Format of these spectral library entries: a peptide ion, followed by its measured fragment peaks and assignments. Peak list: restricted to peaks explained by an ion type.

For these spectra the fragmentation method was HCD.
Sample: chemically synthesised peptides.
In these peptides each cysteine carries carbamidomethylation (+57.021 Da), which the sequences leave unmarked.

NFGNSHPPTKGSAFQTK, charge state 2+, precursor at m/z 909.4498
234.124	5	a(2)
248.160	6	y(2)
376.220	4	y(3)
629.278	12	a(6)
639.266	10	b(6)-H2O
640.254	5	b(6)-NH3
657.274	51	b(6)
693.363	4	y(13)^2+
738.376	9	y(7)
754.336	4	b(7)
778.896	14	y(15)^2+
785.875	12	b(15)^2+
827.394	6	b(16)-H2O^2+
827.885	5	b(16)-NH3^2+
836.395	18	b(16)^2+
852.429	10	y(16)^2+
900.447	34	p-H2O^2+
900.940	100	p-NH3^2+
1064.578	6	y(10)
1143.605	4	y(11)-H2O
1161.626	74	y(11)
1298.691	5	y(12)
1442.669	5	b(14)
1570.732	5	b(15)
Assignment confidence: 99%

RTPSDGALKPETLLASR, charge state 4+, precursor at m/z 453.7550
175.119	6	y(1)
223.640	18	y(4)^2+
227.103	8	PE internal
258.156	8	b(2)
262.151	18	y(2)
280.182	3	y(5)^2+
310.140	4	PET-H2O internal
328.151	6	PET internal
333.188	99	y(3)
424.230	5	b(4)-H2O
442.241	8	b(4)
446.272	100	y(4)
456.245	10	b(13)^3+
507.801	5	y(9)^2+
557.268	12	b(5)
559.357	8	y(5)
564.343	5	y(10)^2+
567.799	4	b(11)-H2O^2+
576.804	15	b(11)^2+
599.861	4	y(11)^2+
614.289	11	b(6)
618.323	53	b(12)-H2O^2+
627.328	51	b(12)^2+
628.374	9	y(12)^2+
674.865	21	b(13)-H2O^2+
683.870	39	b(13)^2+
685.324	7	b(7)
685.885	7	y(13)^2+
798.411	18	b(8)
886.500	8	y(8)
926.506	5	b(9)
Assignment confidence: 99%

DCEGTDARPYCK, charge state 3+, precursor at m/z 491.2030
129.102	16	y(1)-H2O
130.086	9	y(1)-NH3
133.044	11	imm C(cam)
147.113	14	y(1)
159.076	17	GT internal
248.070	15	a(2)
276.064	25	b(2)
307.143	17	y(2)
397.702	79	y(6)^2+
455.216	12	y(7)^2+
505.740	14	y(8)^2+
525.246	9	y(9)-H2O^2+
534.250	100	y(9)^2+
567.260	17	y(4)
589.766	50	y(10)-H2O^2+
598.771	56	y(10)^2+
723.363	6	y(5)
794.398	12	y(6)
909.423	12	y(7)
Assignment confidence: 99%